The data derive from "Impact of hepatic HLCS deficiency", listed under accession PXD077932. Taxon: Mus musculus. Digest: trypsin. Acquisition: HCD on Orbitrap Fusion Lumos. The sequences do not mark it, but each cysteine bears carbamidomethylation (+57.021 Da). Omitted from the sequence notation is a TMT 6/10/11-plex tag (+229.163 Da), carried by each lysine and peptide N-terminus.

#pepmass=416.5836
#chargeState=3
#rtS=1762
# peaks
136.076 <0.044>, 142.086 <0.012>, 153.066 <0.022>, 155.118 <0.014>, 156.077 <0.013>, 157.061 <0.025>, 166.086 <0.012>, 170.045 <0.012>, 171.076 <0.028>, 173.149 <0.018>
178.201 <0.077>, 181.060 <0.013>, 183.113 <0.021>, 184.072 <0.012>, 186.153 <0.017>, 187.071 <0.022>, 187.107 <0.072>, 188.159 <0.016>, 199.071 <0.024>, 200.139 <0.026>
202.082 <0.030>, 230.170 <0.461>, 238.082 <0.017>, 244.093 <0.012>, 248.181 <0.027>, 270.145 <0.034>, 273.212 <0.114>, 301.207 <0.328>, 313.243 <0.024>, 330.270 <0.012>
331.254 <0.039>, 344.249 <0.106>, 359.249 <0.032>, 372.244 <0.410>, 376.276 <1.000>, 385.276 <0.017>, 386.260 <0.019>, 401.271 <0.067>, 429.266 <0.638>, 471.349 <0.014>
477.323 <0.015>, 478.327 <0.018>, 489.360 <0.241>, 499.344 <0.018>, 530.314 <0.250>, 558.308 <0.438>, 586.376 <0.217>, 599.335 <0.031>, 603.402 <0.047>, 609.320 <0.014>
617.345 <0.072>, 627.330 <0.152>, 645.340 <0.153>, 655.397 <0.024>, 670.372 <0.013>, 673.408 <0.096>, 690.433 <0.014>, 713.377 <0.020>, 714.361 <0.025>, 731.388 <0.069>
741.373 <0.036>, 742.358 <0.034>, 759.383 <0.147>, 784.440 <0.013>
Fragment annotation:
- 376.28: y1 +K
- 489.36: y2 +L
- 603.40: y3 +N
- 690.43: y4 +S
- 301.21: b1 +A
- 372.24: b2 +A
- 429.27: b3 +G
- 558.31: b4 +E
- 645.34: b5 +S
- 759.38: b6 +N
- 359.25: y1-NH3
- 471.35: y2-H2O
- 586.38: y3-NH3
- 673.41: y4-NH3
- 627.33: b5-H2O
- 741.37: b6-H2O
- 742.36: b6-NH3
- 273.21: a1
- 344.25: a2
- 401.27: a3
- 530.31: a4
- 617.35: a5
- 731.39: a6
- 184.07: internal SN-H2O
- 187.07: internal GE
- 202.08: internal SN
- 230.17: tag ion
Candidate: AAGESNLK - 0.99
Modifications: only the fixed ones; Calculated mass: 1246.7287 Da; Matched intensity: 86%; Backbone bonds with an ion: 7 of 7; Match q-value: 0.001; Precursor neutral mass: 1246.729 Da; Order not shown by the fragments: none